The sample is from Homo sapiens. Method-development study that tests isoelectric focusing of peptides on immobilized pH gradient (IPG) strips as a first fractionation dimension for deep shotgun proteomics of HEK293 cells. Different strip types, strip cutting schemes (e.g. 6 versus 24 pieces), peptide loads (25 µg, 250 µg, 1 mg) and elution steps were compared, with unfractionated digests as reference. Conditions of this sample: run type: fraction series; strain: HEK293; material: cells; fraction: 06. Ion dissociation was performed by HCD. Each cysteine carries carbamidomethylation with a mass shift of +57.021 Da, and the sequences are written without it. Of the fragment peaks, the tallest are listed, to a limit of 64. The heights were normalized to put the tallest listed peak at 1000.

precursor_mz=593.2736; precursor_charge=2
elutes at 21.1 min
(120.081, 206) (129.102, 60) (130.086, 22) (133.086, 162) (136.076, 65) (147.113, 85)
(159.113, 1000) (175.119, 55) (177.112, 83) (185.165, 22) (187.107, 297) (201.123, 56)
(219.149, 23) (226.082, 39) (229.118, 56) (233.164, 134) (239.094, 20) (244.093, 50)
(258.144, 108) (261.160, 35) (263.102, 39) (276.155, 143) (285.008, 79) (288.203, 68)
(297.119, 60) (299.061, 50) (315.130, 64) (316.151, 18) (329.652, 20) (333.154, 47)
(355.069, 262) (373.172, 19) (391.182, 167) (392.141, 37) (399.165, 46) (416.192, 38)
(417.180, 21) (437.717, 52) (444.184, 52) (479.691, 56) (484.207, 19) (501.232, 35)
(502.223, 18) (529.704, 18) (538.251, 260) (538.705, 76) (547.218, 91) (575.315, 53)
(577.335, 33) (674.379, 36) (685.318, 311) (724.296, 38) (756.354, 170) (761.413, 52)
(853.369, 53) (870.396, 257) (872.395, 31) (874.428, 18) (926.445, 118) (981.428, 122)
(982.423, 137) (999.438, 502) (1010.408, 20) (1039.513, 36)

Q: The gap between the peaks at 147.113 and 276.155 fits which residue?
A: The gap is 129.042, which matches glutamate (E), residue mass 129.043.

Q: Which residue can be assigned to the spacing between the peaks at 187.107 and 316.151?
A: For a gap of 129.044, the match is glutamate (E), with residue mass 129.043.

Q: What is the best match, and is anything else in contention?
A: SVENAFFDEK 99%

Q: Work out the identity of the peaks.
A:
y1	147.113
y2	276.155
y3	391.182
y4	538.251
y5	685.318
y6	756.354
y7	870.396
y8	999.438
b2	187.107
b3	316.151
b5	501.232
y1-H2O	129.102
y1-NH3	130.086
y2-H2O	258.144
y3-H2O	373.172
y7-NH3	853.369
y8-H2O	981.428
y8-NH3	982.423
b5-NH3	484.207
a2	159.113
internal VE-CO	201.123
internal EN-H2O	226.082
internal VE	229.118
internal EN	244.093
internal FD	263.102
internal ENA-H2O	297.119
internal ENA	315.130
internal NAF	333.154
immonium F	120.081

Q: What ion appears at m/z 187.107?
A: Ion b2 is the peak at m/z 187.107: the first 2 residues (SV), charge 1+.